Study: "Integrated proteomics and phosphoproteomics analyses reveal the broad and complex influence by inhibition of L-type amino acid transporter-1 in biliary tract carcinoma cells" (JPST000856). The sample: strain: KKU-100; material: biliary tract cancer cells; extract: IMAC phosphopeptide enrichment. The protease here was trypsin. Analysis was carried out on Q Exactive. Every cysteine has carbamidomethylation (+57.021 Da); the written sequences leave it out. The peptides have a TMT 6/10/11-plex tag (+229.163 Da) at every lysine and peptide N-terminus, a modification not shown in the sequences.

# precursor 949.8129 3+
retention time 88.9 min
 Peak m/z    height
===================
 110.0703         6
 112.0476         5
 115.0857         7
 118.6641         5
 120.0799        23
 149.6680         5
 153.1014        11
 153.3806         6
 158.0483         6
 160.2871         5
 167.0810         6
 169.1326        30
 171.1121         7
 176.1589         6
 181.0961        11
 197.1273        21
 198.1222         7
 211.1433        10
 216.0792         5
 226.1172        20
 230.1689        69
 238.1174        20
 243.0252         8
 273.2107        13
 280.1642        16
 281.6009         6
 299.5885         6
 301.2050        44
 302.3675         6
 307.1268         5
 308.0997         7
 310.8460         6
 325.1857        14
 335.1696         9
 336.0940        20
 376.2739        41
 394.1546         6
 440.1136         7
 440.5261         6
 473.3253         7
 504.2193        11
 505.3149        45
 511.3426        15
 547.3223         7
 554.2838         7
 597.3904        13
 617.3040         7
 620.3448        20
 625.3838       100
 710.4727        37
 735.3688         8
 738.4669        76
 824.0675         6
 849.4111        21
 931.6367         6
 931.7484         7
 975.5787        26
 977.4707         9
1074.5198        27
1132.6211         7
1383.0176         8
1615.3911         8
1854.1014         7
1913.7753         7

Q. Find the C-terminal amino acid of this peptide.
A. Residue: lysine (K).

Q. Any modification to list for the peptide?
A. Yes, phosphorylation on T8.

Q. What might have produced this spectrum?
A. APLNIPGT[Phospho]PVLEDFPQNDDEK, probability 0.99

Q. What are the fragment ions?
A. Imm-F at 120.0799, internal-PV-CO at 169.1326, internal-PV at 197.1273, internal-PQ-CO at 198.1222, internal-PL at 211.1433, internal-PQ at 226.1172, whole tag at 230.1689, a1 at 273.2107, b1 at 301.2050, internal-PLN at 325.1857, internal-PGT[Phospho] at 336.0940, y1 at 376.2739, y2 at 505.3149, b3 at 511.3426, a4 at 597.3904, y3 at 620.3448, b4 at 625.3838, a5 at 710.4727, y4 at 735.3688, b5 at 738.4669, y5 at 849.4111, b8-H3PO4 at 975.5787, y6 at 977.4707, y7 at 1074.5198

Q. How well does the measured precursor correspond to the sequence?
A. From the calculated m/z, 949.8121, an error of +0.8 ppm follows.